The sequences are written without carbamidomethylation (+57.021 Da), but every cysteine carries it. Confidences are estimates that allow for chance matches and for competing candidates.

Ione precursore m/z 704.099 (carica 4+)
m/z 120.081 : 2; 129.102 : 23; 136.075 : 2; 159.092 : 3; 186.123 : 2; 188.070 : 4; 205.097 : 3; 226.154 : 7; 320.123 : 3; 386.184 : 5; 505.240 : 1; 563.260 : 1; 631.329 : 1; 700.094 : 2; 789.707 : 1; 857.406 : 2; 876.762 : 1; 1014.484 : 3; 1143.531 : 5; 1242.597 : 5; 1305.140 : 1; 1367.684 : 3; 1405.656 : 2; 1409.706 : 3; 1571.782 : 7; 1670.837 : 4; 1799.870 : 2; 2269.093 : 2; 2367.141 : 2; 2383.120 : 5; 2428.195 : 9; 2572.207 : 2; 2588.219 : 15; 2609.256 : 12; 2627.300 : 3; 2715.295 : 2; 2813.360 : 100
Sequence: PKCPKCDKEVYFAERVTSLGKDW (prob. 90%)
Elemental formula: C125H193N33O37S2
Theoretical neutral mass: 2812.3677 Da
From protein: Cysteine-rich protein 1 (Crip1, P63254)
Precursor neutral mass: 2812.367 Da
Stretches of unproven order: P1-K2, P4-K8, A13-L19, G20-K21
Identified fragments:
  2813.360 precursor
  2588.219 y21
  2609.256 b22
  2428.195 y20
  1571.782 y13
  226.154 b2
  1242.597 b10
  1143.531 b9
  386.184 b3
  1670.837 y14
  320.123 y2
  159.092 Imm-W
  1014.484 b8
  205.097 y1
  1405.656 b11
  120.081 Imm-F
  136.075 Imm-Y
  563.260 b9-H2O^2+
  505.240 y4
  1305.140 b22^2+
  631.329 y11^2+

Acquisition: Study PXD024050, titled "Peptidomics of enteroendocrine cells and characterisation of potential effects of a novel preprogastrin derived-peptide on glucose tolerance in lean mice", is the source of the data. This one is from Mus musculus. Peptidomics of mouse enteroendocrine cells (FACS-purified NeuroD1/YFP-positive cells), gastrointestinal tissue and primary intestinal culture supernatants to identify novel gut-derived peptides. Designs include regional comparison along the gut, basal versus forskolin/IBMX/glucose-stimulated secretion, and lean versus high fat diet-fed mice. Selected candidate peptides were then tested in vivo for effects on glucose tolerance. Note that the peptides were measured with no protease digestion. Recorded on Q Exactive.